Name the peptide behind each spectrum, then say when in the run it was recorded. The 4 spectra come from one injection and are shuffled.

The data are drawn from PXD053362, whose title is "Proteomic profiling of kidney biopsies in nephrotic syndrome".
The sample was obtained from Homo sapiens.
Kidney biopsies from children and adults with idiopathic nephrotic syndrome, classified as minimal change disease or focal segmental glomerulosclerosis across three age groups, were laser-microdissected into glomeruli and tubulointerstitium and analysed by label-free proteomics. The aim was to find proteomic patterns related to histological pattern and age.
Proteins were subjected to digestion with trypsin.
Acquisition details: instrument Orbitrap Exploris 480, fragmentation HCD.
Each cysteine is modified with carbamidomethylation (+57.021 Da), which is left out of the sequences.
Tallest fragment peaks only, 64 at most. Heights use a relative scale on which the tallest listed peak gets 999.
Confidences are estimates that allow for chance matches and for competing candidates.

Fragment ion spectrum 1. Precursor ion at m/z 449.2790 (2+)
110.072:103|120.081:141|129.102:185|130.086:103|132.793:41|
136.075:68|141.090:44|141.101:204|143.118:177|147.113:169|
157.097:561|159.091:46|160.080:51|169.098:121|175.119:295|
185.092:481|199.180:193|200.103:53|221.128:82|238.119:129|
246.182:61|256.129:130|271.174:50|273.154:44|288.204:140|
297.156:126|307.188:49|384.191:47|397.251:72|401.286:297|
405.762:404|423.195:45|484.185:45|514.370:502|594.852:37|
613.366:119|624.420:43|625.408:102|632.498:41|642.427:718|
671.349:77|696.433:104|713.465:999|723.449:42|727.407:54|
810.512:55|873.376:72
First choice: SPAQILLR
Est. probability: 0.99
Peak identities:
175.119 y1
288.204 y2
401.286 y3
514.370 y4
642.427 y5
713.465 y6
810.512 y7
405.762 y7^2
185.092 b2
256.129 b3
384.191 b4
271.174 y2-NH3
625.408 y5-NH3
696.433 y6-NH3
397.251 y7-NH3^2
238.119 b3-H2O
157.097 a2
141.101 internal PA-CO
169.098 internal PA
200.103 internal AQ
297.156 internal PAQ
tR = 45.6 min

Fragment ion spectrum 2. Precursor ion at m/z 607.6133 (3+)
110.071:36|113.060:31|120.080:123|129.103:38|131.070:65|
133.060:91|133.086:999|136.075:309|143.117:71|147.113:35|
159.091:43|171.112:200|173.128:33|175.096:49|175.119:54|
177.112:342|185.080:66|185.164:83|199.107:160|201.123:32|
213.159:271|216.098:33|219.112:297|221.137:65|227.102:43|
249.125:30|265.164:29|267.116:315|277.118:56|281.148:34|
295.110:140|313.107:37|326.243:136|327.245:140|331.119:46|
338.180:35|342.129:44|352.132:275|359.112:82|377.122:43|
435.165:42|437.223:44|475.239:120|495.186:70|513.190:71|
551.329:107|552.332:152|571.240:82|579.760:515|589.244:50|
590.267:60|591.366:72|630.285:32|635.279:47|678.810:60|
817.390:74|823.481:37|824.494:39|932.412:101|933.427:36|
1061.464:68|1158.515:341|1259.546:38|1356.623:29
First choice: YMGLPTPEDNLDHYR
Est. probability: 0.99
Peak identities:
175.119 y1
338.180 y2
475.239 y3
590.267 y4
817.390 y6
932.412 y7
1061.464 y8
1158.515 y9
579.760 y9^2
1259.546 y10
630.285 y10^2
1356.623 y11
678.810 y11^2
295.110 b2
352.132 b3
571.240 y9-NH3^2
267.116 a2
342.129 internal PED
110.071 imm(H)
136.075 imm(Y)
tR = 62.1 min

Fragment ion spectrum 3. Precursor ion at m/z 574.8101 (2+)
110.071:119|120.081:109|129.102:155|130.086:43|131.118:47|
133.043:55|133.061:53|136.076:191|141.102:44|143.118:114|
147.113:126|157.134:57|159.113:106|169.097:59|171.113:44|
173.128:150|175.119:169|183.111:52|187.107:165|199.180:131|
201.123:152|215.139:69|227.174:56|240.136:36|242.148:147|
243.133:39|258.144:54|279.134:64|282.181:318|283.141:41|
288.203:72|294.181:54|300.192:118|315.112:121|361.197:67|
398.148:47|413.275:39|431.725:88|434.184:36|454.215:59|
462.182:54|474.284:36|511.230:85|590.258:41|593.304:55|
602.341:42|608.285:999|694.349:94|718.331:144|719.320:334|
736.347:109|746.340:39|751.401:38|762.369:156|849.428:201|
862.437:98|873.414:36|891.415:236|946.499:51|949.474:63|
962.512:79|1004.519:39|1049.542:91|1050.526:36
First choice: VSIIQPGCFK
Est. probability: 0.99
Peak identities:
147.113 y1
294.181 y2
454.215 y3
511.230 y4
608.285 y5
736.347 y6
849.428 y7
962.512 y8
1049.542 y9
187.107 b2
300.192 b3
413.275 b4
129.102 y1-H2O
130.086 y1-NH3
719.320 y6-NH3
169.097 b2-H2O
282.181 b3-H2O
159.113 a2
173.128 internal SI-CO
183.111 internal SI-H2O
199.180 internal II-CO
201.123 internal SI
227.174 internal II
242.148 internal IQ
283.141 internal QPG
315.112 internal PGC
462.182 internal PGCF
120.081 imm(F)
133.043 imm(C(cam))
tR = 53.7 min

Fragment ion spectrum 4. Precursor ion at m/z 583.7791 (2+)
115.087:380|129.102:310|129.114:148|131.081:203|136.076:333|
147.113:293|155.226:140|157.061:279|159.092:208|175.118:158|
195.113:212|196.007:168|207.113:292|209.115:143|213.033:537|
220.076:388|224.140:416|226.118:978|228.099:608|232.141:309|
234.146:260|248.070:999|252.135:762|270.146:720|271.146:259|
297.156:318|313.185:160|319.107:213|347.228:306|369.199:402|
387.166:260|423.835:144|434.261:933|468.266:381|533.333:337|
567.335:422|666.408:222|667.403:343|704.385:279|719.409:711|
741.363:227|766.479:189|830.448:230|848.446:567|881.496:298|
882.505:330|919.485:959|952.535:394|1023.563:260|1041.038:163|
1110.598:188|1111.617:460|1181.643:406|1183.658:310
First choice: SCAEWVSLSK
Est. probability: 0.99
Peak identities:
147.113 y1
234.146 y2
347.228 y3
434.261 y4
533.333 y5
719.409 y6
848.446 y7
919.485 y8
248.070 b2
319.107 b3
129.102 y1-H2O
830.448 y7-H2O
220.076 a2
387.166 internal AEW
159.092 imm(W)
tR = 48.4 min